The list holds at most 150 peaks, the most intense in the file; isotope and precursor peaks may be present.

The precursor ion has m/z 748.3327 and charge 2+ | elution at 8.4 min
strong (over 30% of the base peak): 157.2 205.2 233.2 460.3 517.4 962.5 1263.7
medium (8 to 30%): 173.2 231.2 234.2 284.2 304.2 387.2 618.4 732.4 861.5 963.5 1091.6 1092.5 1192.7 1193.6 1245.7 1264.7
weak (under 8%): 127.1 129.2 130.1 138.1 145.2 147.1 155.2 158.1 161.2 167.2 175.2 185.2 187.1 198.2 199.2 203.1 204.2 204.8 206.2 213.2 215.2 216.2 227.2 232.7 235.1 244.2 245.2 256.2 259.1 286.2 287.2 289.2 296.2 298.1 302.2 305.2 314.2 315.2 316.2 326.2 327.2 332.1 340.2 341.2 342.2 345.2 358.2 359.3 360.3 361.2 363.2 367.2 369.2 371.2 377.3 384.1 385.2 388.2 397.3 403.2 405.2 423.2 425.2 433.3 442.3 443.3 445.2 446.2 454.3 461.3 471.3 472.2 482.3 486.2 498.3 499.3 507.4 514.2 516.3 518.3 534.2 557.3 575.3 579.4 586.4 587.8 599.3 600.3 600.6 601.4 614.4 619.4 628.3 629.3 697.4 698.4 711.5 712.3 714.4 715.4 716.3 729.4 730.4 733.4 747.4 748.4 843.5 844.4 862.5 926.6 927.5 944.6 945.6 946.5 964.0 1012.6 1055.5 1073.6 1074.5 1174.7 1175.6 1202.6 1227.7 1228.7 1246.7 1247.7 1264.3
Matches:
* TMATETENTGPESK: 0.99
Modifications: none
Molecular formula: C59H98N16O27S
Theoretical neutral mass: 1494.6508 Da
Precursor mass error: +0.0 ppm
Protein: Failed axon connections isoform X1 (409643, A0A7M7R726)
Residues: 2-15
Protein's organism: Apis mellifera
Observed mass: 1494.651 Da
Residues whose order the peaks leave open: T1-M2, P11-E12
Labelled peaks:
129.2  y1-H2O
130.1  y1-NH3
147.1  y1
205.2  a2
233.2  b2
234.2  y2
286.2  b3-H2O
304.2  b3
387.2  b4-H2O
388.2  b4-H2O+i
405.2  b4
442.3  y4-H2O
460.3  y4
461.3  y4+i
516.3  b5-H2O
517.4  y5
518.3  y5+i
618.4  y6
619.4  y6+i
715.4  y7-NH3
716.3  y7-NH3+i
732.4  y7
733.4  y7+i
843.5  y8-H2O
861.5  y8
862.5  y8+i
944.6  y9-H2O
962.5  y9
963.5  y9+i
1073.6  y10-H2O
1091.6  y10
1092.5  y10+i
1174.7  y11-H2O
1192.7  y11
1193.6  y11+i
1245.7  y12-H2O or b12-NH3
1263.7  y12

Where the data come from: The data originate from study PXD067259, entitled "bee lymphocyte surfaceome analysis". Sample organism: Apis mellifera. The digestion used trypsin. Fragment spectra were generated by HCD and measured on Orbitrap Exploris 240. Fragments were measured at unit resolution, so match them within 0.5 m/z.